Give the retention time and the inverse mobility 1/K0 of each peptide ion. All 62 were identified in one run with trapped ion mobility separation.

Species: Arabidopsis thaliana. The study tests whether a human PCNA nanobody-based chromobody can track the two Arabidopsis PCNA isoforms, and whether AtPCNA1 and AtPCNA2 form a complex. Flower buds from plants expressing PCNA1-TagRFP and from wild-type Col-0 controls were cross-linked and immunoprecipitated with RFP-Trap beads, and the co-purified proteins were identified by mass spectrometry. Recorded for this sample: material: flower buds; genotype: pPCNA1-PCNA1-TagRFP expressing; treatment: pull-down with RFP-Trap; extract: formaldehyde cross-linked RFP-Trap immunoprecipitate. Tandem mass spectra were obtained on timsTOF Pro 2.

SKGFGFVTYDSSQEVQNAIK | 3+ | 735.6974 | 49.6 min | 0.936
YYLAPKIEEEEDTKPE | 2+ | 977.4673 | 31.9 min | 1.135
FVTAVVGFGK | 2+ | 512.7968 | 47.4 min | 0.831
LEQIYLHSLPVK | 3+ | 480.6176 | 46.0 min | 0.822
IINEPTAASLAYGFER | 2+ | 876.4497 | 56.4 min | 1.075
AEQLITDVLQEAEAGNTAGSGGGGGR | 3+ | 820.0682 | 66.1 min | 1.027
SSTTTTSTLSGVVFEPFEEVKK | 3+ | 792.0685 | 65.9 min | 0.937
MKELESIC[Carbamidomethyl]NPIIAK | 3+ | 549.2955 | 42.8 min | 0.814
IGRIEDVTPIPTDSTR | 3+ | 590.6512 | 36.3 min | 0.799
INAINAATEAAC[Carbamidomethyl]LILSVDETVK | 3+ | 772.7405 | 80.2 min | 0.993
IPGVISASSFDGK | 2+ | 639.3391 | 42.4 min | 0.924
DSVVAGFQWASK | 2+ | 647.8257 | 50.0 min | 0.913
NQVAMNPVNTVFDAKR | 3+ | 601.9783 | 44.8 min | 0.834
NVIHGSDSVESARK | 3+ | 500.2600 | 11.9 min | 0.794
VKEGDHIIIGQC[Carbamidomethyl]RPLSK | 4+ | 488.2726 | 20.3 min | 0.823
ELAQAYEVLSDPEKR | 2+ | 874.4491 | 40.7 min | 1.094
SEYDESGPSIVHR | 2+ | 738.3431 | 17.6 min | 0.966
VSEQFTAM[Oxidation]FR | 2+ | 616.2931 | 33.2 min | 0.889
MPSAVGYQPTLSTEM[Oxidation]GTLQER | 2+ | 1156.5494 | 43.1 min | 1.214
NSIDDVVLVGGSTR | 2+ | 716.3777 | 43.2 min | 0.965
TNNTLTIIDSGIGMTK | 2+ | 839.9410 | 58.7 min | 1.077
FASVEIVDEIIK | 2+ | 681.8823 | 70.4 min | 0.985
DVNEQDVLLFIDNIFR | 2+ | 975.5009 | 82.0 min | 1.144
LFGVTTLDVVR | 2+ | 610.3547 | 64.8 min | 0.917
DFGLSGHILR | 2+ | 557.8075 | 43.9 min | 0.903
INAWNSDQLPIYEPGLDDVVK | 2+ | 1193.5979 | 70.0 min | 1.221
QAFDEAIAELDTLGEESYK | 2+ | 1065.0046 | 72.5 min | 1.175
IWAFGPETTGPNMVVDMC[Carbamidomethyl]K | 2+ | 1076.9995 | 69.5 min | 1.195
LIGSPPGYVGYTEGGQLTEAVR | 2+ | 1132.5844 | 54.0 min | 1.219
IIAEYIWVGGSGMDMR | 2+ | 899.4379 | 68.2 min | 1.089
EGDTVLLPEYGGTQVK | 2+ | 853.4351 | 45.3 min | 1.075
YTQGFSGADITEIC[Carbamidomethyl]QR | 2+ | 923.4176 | 42.8 min | 1.105
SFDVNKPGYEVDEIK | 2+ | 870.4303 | 34.4 min | 1.086
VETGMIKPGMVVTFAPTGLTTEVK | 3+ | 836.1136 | 67.5 min | 0.958
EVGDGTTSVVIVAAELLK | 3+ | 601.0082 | 77.8 min | 0.911
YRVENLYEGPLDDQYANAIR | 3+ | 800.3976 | 52.6 min | 0.896
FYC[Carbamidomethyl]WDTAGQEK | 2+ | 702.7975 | 31.3 min | 0.949
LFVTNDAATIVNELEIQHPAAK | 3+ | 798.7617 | 69.8 min | 0.996
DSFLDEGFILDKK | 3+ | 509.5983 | 62.1 min | 0.798
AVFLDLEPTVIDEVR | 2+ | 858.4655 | 73.3 min | 1.086
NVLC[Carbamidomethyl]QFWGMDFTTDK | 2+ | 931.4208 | 72.6 min | 1.117
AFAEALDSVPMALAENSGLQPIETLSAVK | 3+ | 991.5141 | 77.8 min | 1.038
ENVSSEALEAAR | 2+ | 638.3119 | 22.0 min | 0.893
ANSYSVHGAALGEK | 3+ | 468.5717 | 15.8 min | 0.768
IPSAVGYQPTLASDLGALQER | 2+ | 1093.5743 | 64.2 min | 1.209
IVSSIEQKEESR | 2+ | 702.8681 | 13.2 min | 1.005
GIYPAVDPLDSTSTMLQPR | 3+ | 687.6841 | 66.8 min | 0.981
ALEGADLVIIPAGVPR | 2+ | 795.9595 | 67.9 min | 1.014
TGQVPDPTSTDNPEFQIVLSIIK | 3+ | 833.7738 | 78.3 min | 0.975
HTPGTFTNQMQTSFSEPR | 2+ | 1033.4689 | 33.0 min | 1.154
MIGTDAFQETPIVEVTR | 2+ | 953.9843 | 63.6 min | 1.115
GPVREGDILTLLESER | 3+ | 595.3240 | 65.9 min | 0.839
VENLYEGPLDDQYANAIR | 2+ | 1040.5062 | 53.2 min | 1.137
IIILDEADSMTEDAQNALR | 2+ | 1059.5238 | 69.6 min | 1.182
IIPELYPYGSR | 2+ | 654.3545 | 49.7 min | 0.932
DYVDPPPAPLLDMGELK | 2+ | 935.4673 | 71.6 min | 1.106
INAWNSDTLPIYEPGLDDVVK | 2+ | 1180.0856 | 71.0 min | 1.211
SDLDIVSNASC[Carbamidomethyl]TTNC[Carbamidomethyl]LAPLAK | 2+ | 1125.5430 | 57.1 min | 1.221
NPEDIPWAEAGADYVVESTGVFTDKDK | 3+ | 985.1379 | 73.6 min | 1.097
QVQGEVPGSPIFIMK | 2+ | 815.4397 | 59.7 min | 1.039
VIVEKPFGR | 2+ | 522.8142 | 23.1 min | 0.869
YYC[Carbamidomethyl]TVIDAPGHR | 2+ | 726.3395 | 23.2 min | 1.013